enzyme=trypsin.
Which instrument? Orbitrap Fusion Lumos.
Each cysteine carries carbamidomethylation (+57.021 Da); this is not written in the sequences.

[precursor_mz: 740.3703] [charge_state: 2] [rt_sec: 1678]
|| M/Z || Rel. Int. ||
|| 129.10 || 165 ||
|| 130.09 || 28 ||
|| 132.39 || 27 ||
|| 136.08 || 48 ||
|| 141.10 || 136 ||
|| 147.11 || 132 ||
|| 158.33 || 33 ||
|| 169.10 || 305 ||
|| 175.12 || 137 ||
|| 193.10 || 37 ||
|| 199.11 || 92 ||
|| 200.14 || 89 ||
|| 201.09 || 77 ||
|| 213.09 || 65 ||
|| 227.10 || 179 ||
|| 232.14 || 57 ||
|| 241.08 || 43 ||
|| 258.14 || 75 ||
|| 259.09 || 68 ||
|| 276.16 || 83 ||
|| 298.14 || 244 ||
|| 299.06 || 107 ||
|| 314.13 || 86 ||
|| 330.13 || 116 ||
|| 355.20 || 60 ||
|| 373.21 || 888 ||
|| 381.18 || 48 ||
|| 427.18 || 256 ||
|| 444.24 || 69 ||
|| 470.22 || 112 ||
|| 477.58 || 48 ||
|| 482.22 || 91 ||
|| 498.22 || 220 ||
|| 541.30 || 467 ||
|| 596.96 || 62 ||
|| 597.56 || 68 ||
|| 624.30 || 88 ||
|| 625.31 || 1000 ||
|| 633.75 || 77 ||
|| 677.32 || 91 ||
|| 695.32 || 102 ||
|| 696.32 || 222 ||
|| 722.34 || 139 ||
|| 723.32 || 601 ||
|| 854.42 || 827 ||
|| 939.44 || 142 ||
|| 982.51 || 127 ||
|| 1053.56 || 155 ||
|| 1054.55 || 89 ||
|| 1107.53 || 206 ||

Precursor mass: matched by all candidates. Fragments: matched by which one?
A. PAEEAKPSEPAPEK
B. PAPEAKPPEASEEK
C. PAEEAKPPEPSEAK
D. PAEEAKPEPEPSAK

Candidate A. Ion types: b and y; matched: 15 for A, 3 for B, 8 for C and 8 for D.

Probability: 0.99
Peaks accounted for: y1-NH3 = 130.09, a2 = 141.10, y1 = 147.11, b2 = 169.10, internal EP-CO = 199.11, internal AK = 200.14, internal AE = 201.09, internal EP = 227.10, y2-H2O = 258.14, internal EE = 259.09, y2 = 276.16, b3 = 298.14, internal PSE = 314.13, internal AEE = 330.13, y3-H2O = 355.20, y3 = 373.21, b4 = 427.18, y4 = 444.24, b9^2 = 470.22, internal PSEPA = 482.22, b5 = 498.22, y5 = 541.30, y8 = 854.42, b9 = 939.44, y9 = 982.51, y10 = 1053.56, b11 = 1107.53